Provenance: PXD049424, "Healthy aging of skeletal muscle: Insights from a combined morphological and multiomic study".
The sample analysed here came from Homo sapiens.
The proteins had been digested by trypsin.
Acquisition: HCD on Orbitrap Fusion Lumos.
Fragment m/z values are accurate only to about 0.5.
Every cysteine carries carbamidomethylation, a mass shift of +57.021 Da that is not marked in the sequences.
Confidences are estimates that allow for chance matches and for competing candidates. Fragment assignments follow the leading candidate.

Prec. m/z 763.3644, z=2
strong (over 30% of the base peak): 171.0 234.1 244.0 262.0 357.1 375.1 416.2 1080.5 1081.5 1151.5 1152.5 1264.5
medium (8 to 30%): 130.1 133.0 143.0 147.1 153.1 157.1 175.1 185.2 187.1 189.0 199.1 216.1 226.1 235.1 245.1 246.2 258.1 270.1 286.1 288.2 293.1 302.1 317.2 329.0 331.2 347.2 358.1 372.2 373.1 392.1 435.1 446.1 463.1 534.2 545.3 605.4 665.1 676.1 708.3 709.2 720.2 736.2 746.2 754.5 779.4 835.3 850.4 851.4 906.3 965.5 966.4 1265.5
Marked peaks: 133.0 (a(1)), 147.1 (y(1)), 234.1 (a(2)), 244.0 (b(2)-H2O), 246.2 (y(2)), 262.0 (b(2)), 317.2 (y(3)), 347.2 (a(3)), 357.1 (b(3)-H2O), 358.1 (b(3)-H2O iso1), 375.1 (b(3)), 416.2 (y(4)), 446.1 (b(4)), 545.3 (y(5)), 676.1 (b(6)), 708.3 (y(6)), 709.2 (y(6) iso1), 754.5 (parent-H2O++), 779.4 (y(7)), 850.4 (y(8)), 851.4 (y(8) iso1), 965.5 (y(9)), 966.4 (y(9) iso1), 1080.5 (y(10)), 1081.5 (y(10) iso1), 1151.5 (y(11)), 1152.5 (y(11) iso1), 1264.5 (y(12)), 1265.5 (y(12) iso1)
Peptide call: CTLADDAAYEVAVK
Confidence in the match: confident
Calculated mass: 1524.7130 Da
Mass error: +0.8 ppm
Share of listed intensity explained: 70%
Bond coverage: 12 of 13
Taxon: Homo sapiens
Precursor neutral mass: 1524.714 Da